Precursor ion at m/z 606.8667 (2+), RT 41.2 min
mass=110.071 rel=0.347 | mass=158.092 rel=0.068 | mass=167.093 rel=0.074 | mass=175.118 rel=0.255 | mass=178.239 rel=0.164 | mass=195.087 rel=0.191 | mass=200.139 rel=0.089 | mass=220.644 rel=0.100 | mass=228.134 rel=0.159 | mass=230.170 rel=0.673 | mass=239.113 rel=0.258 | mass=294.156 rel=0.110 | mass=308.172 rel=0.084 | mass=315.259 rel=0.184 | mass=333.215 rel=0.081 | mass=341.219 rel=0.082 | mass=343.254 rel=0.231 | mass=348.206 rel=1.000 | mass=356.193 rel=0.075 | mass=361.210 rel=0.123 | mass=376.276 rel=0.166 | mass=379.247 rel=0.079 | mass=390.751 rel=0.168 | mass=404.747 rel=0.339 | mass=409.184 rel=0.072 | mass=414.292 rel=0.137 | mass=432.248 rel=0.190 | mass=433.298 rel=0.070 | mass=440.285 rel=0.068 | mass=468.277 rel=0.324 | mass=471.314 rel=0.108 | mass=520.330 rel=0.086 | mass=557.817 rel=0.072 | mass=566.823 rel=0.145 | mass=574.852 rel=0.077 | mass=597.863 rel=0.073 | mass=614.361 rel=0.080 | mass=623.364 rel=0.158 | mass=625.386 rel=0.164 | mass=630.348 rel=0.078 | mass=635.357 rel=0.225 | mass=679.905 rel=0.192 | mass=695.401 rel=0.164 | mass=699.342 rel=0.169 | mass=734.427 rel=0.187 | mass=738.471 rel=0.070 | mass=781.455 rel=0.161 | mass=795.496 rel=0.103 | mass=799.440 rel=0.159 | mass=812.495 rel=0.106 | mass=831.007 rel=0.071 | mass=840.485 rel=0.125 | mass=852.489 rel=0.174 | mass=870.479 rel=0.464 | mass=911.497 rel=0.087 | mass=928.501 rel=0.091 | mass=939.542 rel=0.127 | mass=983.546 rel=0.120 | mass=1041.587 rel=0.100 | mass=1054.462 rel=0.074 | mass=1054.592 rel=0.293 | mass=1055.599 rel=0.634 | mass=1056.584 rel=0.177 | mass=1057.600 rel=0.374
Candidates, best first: {"[+229.1629]-IAGPGLGSGVR": "99%"}
Chemical formula: C50[13C]4H94N15[15N]O15 | Monoisotopic mass: 1211.7189 Da | Bond coverage: 8 of 10 | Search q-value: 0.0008 | Measured neutral mass: 1211.719 Da | Order taken from the database: P4-G5, S8-G9
Labelled peaks:
mass=110.071 rel=0.347 ann=? | mass=158.092 rel=0.068 ann=y1-NH3 | mass=167.093 rel=0.074 ann=? | mass=175.118 rel=0.255 ann=y1 | mass=178.239 rel=0.164 ann=? | mass=195.087 rel=0.191 ann=? | mass=200.139 rel=0.089 ann=? | mass=220.644 rel=0.100 ann=? | mass=228.134 rel=0.159 ann=? | mass=230.170 rel=0.673 ann=tag ion | mass=239.113 rel=0.258 ann=? | mass=294.156 rel=0.110 ann=? | mass=308.172 rel=0.084 ann=? | mass=315.259 rel=0.184 ann=a1 | mass=333.215 rel=0.081 ann=? | mass=341.219 rel=0.082 ann=? | mass=343.254 rel=0.231 ann=b1 | mass=348.206 rel=1.000 ann=? | mass=356.193 rel=0.075 ann=? | mass=361.210 rel=0.123 ann=? | mass=376.276 rel=0.166 ann=? | mass=379.247 rel=0.079 ann=? | mass=390.751 rel=0.168 ann=? | mass=404.747 rel=0.339 ann=? | mass=409.184 rel=0.072 ann=? | mass=414.292 rel=0.137 ann=b2 | mass=432.248 rel=0.190 ann=? | mass=433.298 rel=0.070 ann=? | mass=440.285 rel=0.068 ann=? | mass=468.277 rel=0.324 ann=? | mass=471.314 rel=0.108 ann=b3 | mass=520.330 rel=0.086 ann=? | mass=557.817 rel=0.072 ann=? | mass=566.823 rel=0.145 ann=? | mass=574.852 rel=0.077 ann=? | mass=597.863 rel=0.073 ann=parent-H2O 2+ | mass=614.361 rel=0.080 ann=? | mass=623.364 rel=0.158 ann=? | mass=625.386 rel=0.164 ann=b5 | mass=630.348 rel=0.078 ann=? | mass=635.357 rel=0.225 ann=? | mass=679.905 rel=0.192 ann=? | mass=695.401 rel=0.164 ann=? | mass=699.342 rel=0.169 ann=? | mass=734.427 rel=0.187 ann=? | mass=738.471 rel=0.070 ann=b6 | mass=781.455 rel=0.161 ann=? | mass=795.496 rel=0.103 ann=b7 | mass=799.440 rel=0.159 ann=y9 | mass=812.495 rel=0.106 ann=? | mass=831.007 rel=0.071 ann=? | mass=840.485 rel=0.125 ann=? | mass=852.489 rel=0.174 ann=? | mass=870.479 rel=0.464 ann=y10 | mass=911.497 rel=0.087 ann=? | mass=928.501 rel=0.091 ann=? | mass=939.542 rel=0.127 ann=b9 | mass=983.546 rel=0.120 ann=? | mass=1041.587 rel=0.100 ann=? | mass=1054.462 rel=0.074 ann=? | mass=1054.592 rel=0.293 ann=? | mass=1055.599 rel=0.634 ann=? | mass=1056.584 rel=0.177 ann=? | mass=1057.600 rel=0.374 ann=?

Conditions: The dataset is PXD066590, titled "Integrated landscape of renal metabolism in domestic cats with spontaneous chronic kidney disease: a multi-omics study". Taxonomy: Felis catus. Sample details: material: kidney medulla. Peptides were produced with trypsin as the protease. Spectra were acquired on Orbitrap Fusion Lumos.